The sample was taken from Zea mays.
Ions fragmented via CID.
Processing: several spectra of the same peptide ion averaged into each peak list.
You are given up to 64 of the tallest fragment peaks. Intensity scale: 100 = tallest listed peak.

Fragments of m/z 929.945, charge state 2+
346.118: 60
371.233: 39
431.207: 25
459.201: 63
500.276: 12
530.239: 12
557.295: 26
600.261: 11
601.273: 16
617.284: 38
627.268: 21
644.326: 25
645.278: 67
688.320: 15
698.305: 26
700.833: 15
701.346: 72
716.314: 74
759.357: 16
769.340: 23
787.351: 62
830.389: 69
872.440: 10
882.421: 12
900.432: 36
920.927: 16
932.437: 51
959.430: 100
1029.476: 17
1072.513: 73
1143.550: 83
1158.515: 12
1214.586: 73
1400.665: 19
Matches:
  TEDLWAALEEGSGEPVR [confident, 99%]
Mods: none
Explained intensity: 93%
Cleavages seen: 12 of 16
Residues the ladder does not order: T1-D3, P15-R17
Ions assigned: 959.430 is y9, 1143.550 is y11, 716.314 is b6, 1214.586 is y12, 1072.513 is y10, 701.346 is y7, 830.389 is y8, 645.278 is b5, 459.201 is b4, 787.351 is b7, 346.118 is b3, 371.233 is y3, 617.284 is a5, 900.432 is b8, 698.305 is b6-H2O, 557.295 is y5, 644.326 is y6, 431.207 is a4, 769.340 is b7-H2O, 627.268 is b5-H2O, 1400.665 is y13, 1029.476 is b9, 759.357 is a7, 920.927 is p-H2O²⁺, 700.833 is y13²⁺, 688.320 is a6, 500.276 is y4, 882.421 is b8-H2O, 1158.515 is b10, 872.440 is a8